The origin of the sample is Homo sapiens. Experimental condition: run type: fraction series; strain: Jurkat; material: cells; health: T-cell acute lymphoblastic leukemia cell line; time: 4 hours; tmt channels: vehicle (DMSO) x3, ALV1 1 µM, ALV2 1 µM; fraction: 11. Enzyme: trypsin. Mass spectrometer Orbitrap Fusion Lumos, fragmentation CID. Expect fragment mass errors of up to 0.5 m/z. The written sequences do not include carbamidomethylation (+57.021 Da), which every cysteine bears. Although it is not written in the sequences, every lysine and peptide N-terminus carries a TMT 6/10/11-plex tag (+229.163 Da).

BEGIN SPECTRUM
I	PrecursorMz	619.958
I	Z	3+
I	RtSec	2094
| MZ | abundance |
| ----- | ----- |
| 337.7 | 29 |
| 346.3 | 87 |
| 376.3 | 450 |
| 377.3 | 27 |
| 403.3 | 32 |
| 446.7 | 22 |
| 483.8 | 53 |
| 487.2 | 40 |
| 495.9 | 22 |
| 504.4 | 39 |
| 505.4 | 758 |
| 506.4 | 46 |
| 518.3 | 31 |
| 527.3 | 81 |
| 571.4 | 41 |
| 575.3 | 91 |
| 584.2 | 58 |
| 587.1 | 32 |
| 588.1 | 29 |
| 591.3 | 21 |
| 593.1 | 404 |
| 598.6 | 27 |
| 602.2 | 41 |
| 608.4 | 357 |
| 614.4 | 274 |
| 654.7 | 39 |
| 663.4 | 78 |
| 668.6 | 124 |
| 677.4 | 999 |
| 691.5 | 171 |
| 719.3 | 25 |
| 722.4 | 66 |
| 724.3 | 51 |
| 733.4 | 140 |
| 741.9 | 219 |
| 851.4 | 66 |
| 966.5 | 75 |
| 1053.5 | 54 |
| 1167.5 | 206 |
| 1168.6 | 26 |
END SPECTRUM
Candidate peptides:
1. M[+15.9949]ESEEDSNWEK | confident, 99%
Modified residues: oxidation on M1
Explained intensity: 50%
Source protein: Golgi phosphoprotein 3-like (GOLPH3L, Q9H4A5)
Location: 21-31
Neutral mass: 1856.852 Da
Peaks accounted for: y1 = 376.3, y2 = 505.4, y3 = 691.5, y3 2+ = 346.3, y4 2+ = 403.3, y6 2+ = 504.4, b4 = 722.4, b5 = 851.4, b6 = 966.5, b6 2+ = 483.8, b7 = 1053.5, b7 2+ = 527.3, b8 = 1167.5, b8 2+ = 584.2, b7-H2O 2+ = 518.3, b3-H2O or b8-H2O 2+ = 575.3, b9-H2O 2+ or y9-NH3 2+ = 668.6, precursor-H2O 3+ = 614.4, b8 isotope = 1168.6